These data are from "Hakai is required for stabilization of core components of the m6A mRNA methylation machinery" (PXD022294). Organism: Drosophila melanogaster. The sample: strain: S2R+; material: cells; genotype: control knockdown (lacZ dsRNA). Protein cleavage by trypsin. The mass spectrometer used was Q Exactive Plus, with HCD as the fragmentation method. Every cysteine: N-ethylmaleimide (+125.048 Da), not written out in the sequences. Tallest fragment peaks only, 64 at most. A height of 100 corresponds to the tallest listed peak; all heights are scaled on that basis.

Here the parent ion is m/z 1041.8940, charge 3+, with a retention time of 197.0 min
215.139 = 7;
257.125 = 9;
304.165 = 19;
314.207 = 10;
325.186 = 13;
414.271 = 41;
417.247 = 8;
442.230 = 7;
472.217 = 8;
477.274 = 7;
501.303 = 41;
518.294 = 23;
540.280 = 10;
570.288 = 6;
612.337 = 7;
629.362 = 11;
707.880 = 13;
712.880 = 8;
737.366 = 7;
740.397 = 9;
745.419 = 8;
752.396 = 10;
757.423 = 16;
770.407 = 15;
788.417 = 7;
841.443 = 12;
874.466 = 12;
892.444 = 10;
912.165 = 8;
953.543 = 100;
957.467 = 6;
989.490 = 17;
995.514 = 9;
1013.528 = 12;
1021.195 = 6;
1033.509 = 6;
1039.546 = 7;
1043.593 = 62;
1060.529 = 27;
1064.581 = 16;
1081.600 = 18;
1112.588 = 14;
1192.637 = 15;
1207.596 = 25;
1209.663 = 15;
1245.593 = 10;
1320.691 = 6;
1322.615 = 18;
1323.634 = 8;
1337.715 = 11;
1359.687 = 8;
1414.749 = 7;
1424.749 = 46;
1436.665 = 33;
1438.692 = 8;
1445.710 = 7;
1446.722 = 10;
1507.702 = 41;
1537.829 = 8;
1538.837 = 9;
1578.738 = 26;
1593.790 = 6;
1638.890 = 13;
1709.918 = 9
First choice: TISGTQTVATAVGNLATISQQQPVQQSPLGK (high)
Mods: none; Chemical formula: C133H227N39O47; Theoretical neutral mass: 3122.6572 Da; Intensity explained: 53%; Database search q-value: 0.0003; Precursor neutral mass: 3122.660 Da
Peak labels:
y4: 414.271
y5 +S: 501.303
y6 +Q: 629.362
y7 +Q: 757.423
y9 +PV: 953.543
y9²⁺: 477.274
y10 +Q: 1081.600
y11 +Q: 1209.663
y12 +Q: 1337.715
y13 +S: 1424.749
y13²⁺: 712.880
y14 +I: 1537.829
y15 +T: 1638.890
y16 +A: 1709.918
b2 +TI: 215.139
b8: 788.417
b15: 1414.749
y6-NH3: 612.337
y7-NH3: 740.397
y10-NH3: 1064.581
y11-NH3: 1192.637
y12-NH3: 1320.691
b5-H2O: 442.230
b6-H2O: 570.288
b8-H2O: 770.407
b9-H2O: 841.443
b11-H2O: 1013.528
b12-H2O: 1112.588
internal-QQ: 257.125
internal-QPV: 325.186
internal-SQQQ: 472.217
internal-PVQQS: 540.280
y14+i: 1538.837